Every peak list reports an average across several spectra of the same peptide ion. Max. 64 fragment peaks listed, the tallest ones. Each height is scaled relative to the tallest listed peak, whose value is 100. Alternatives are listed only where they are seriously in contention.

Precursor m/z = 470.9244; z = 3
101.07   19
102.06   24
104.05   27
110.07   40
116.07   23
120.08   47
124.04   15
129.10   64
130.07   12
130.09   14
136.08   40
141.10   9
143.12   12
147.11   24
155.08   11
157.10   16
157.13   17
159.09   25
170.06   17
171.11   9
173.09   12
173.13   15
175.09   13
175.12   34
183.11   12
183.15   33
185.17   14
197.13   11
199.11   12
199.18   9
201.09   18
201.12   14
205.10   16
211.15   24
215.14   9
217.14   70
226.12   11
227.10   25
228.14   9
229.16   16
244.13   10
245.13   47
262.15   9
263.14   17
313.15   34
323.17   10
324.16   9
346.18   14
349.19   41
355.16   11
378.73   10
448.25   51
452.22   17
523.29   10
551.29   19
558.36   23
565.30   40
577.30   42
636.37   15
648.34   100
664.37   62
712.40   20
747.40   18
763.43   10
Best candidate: LPPEQVVAEVSSR
Assignment confidence: 99%
PTMs: none | Matched intensity: 39% | Bonds covered: 9 of 12 | Organism: Escherichia coli
Peak annotations: y1+ = 175.12, y2+ = 262.15, y3+ = 349.19, y4+ = 448.25, y5+ = 577.30, y6+ = 648.34, y7+ = 747.40, b2+ = 211.15, b5+ = 565.30, b6+ = 664.37, b7+ = 763.43, a2+ = 183.15, a6+ = 636.37, internal PPE = 324.16, internal PEQ = 355.16, internal PPEQ = 452.22, internal PPEQV = 551.29, imm Q = 101.07, imm E = 102.06

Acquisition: The sample originates from Escherichia coli. The data were collected using HCD fragmentation.